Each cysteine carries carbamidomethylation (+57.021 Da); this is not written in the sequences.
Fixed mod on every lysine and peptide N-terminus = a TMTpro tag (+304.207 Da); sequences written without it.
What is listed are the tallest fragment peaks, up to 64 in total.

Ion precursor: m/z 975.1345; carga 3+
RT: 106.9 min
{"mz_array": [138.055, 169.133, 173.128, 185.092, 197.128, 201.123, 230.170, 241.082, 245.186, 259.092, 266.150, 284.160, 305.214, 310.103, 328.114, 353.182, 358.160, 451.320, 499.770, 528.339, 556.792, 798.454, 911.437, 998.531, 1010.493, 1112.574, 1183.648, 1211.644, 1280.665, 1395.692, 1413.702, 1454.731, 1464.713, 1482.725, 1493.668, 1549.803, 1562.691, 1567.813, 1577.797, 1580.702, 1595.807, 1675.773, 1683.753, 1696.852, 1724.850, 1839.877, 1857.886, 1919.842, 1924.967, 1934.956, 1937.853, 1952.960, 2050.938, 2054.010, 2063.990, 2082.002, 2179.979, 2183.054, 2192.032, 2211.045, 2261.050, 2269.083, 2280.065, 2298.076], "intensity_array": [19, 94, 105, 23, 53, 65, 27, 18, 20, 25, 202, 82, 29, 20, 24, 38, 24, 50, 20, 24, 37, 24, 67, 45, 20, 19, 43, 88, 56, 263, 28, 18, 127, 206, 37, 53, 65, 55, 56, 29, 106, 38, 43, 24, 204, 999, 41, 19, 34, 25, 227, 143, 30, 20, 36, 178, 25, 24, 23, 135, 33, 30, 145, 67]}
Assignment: HRAEAEGGVS(+79.97)DSLEDIEESPVSII
Match confidence: fairly confident, 95%
Alternatives: HRAEAEGGVSDS(+79.97)LEDIEESPVSII, doubtful, 5%
Modified residues: phosphorylation on S10
Theoretical neutral mass: 2922.3820 Da
Mass error: -0.1 ppm
Backbone bonds with an ion: 11 of 23
Protein match: Ring finger protein 113A1 (Rnf113a1, Q8R3P8)
Residues: 318-341
Protein's organism: Mus musculus
Observed mass: 2922.382 Da
Stretches of unproven order: H1-E4, A5-E6, S10-D11, L13-D15, E18-S19, P20-S22
Fragment matches (best match): 1839.877 b15-H3PO4+ | 1395.692 b11-H3PO4+ | 1937.853 b15+ | 1482.725 b12-H3PO4+ | 1724.850 b14-H3PO4+ | 266.150 int. SPV-H2O | 2082.002 b17-H3PO4+ | 1952.960 b16-H3PO4+ | 2211.045 b18-H3PO4+ | 1595.807 b13-H3PO4+ | 173.128 int. SL-CO | 169.133 int. PV-CO | 1211.644 b9+ | 284.160 int. SPV | 2298.076 b19-H3PO4+ | 201.123 int. SL | 1562.691 b12-H2O+ | 1280.665 b10-H3PO4+ | 197.128 int. PV | 998.531 b6+ | 1183.648 a9+ | 1675.773 b13-H2O+ | 1493.668 b11+ | 556.792 b8++ | 2050.938 b16+ | 1580.702 b12+ | 305.214 cleaved tag | 259.092 int. EE | 2179.979 b17+ | 358.160 int. LED | 528.339 y5+ | 798.454 b4+ | 185.092 int. SP | 499.770 b6++ | 245.186 y2+ | 1919.842 b15-H2O+ | 1112.574 b8+ | 241.082 int. EE-H2O

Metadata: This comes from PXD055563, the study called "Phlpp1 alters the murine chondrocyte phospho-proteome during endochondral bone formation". Sample species: Mus musculus. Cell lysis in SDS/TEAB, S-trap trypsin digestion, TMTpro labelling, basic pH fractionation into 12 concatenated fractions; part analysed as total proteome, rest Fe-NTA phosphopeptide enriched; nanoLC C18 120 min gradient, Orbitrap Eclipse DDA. Experimental condition: material: chondrocytes; extract: phosphopeptide enriched (Fe-NTA); fraction: 04. Digestion was done with trypsin.